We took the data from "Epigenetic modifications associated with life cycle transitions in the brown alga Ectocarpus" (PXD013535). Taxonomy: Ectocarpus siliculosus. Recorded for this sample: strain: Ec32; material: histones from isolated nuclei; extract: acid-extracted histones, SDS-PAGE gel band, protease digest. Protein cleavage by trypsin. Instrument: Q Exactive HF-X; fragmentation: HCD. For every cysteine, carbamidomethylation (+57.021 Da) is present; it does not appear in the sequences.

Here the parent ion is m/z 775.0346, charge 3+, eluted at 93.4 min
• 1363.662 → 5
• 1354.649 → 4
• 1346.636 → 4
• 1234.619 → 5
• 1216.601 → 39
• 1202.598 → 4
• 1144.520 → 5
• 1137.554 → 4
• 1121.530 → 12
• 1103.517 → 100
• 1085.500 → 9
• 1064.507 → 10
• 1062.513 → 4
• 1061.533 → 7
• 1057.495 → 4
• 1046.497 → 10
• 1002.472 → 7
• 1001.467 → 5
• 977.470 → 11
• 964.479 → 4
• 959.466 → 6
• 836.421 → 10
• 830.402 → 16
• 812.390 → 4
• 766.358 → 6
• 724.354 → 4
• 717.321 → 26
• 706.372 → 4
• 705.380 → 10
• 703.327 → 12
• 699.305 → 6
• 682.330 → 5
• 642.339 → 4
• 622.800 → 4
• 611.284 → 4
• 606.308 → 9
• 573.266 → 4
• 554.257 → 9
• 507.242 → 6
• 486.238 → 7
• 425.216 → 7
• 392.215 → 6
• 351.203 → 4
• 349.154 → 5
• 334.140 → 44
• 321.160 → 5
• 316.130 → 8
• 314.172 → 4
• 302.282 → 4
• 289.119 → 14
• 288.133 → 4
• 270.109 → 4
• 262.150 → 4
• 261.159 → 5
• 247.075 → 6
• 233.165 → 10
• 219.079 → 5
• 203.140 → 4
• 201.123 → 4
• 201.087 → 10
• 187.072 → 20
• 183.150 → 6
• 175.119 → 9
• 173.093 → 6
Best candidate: EALMTTVHAMTATQ[Deamidated]MVVDGTSK
P(correct): 0.40
Not ruled out: EALMTTVHAMTATQMVVDGTSK picked at isotope +1 0.25
Annotated peaks for the first candidate: {"a2": 173.093, "b2": 201.087, "b3": 314.172, "y4": 392.215, "y5": 507.242, "y6": 606.308, "y12-NH3^2": 611.284, "y7": 705.380, "y8": 836.421, "y11": 1137.554}